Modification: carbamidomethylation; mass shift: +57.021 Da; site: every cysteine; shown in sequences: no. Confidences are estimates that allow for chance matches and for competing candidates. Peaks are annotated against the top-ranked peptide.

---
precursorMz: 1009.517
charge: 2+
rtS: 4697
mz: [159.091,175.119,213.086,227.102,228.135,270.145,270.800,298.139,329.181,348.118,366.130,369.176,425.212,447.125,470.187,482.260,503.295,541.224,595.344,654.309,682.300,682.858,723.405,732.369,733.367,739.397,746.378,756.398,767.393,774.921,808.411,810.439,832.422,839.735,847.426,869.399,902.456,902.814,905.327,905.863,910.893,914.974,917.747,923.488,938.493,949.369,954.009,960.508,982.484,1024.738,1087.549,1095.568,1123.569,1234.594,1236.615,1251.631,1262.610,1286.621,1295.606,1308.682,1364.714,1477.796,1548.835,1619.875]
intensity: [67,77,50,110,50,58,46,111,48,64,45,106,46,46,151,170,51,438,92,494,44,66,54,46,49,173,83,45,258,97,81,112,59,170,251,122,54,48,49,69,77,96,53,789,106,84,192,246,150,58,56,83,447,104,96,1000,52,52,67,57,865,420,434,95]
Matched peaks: y4 (503.295), y6 (746.378), y7 (847.426), y8 (960.508), y9 (1123.569), y10 (1251.631), y11 (1364.714), y11²⁺ (682.858), y12 (1477.796), y12²⁺ (739.397), y13 (1548.835), y13²⁺ (774.921), y14 (1619.875), y14²⁺ (810.439), y16²⁺ (923.488), b5 (470.187), b6 (541.224), b7 (654.309), b8 (767.393), y10-NH3 (1234.594), y16-NH3²⁺ (914.974), internal-DP (213.086), internal-PE (227.102), internal-PEA (298.139), internal-LTN (329.181), internal-PEAA (369.176), internal-PEAAL (482.260), internal-PEAALI (595.344)
Candidates, best first: {"GDPEAALIQYLTNEEARK": 0.99}
Formula: C87H140N24O31
Calculated monoisotopic mass: 2017.0116 Da
Bonds covered: 11 of 17
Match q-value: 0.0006
Species: Homo sapiens
Measured neutral mass: 2017.019 Da
Residues whose order the peaks leave open: G1-D2, P3-E4, N13-E14, E15-K18

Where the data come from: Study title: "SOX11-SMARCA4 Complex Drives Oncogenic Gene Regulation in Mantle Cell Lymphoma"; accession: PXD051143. The sample derives from Homo sapiens. Conditions of this sample: strain: JVM2; material: nuclear protein extract; genotype: BioID2-SOX11 fusion; treatment: doxycycline 0.1 ug/mL and biotin 50 uM; time: 24 h; extract: streptavidin pull-down of biotinylated proteins. Proteolysis: trypsin. Mass spectrometer: Orbitrap Fusion Lumos. Fragmentation method: HCD.